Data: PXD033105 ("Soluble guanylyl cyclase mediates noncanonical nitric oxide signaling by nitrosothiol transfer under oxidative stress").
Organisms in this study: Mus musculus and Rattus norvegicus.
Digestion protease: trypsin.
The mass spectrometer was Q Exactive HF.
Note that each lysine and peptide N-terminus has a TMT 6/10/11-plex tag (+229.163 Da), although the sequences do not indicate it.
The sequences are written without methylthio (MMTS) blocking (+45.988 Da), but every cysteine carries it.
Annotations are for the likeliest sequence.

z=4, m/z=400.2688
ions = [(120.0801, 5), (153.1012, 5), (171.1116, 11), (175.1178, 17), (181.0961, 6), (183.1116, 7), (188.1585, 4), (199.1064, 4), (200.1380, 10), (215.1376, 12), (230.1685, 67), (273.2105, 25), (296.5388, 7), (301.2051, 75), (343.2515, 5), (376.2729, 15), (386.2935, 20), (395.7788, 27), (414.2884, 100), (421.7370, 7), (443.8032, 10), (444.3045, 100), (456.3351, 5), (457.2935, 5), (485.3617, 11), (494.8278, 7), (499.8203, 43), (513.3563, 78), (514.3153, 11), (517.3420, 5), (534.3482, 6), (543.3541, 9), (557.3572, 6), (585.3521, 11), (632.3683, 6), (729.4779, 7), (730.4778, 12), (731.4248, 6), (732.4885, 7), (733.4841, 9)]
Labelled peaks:
  376.2729 y1 +K
  395.7788 y3++ +GK
  444.3045 y4++ +P
  296.5388 y4+++
  494.8278 y5++ +T
  543.3541 y6++ +P
  301.2051 b1 +A
  414.2884 b2 +L
  513.3563 b3 +V
  534.3482 y6-H2O++
  273.2105 a1
  386.2935 a2
  485.3617 a3
  171.1116 int PT-CO
  181.0961 int PT-H2O
  199.1064 int PT
  230.1685 cleaved tag
Top hit: ALVPTPGKK
Est. probability: 99%
Not ruled out: none
Modified residues: only the fixed ones
Explained intensity: 73%
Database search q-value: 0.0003
Residues whose order the peaks leave open: G7-K8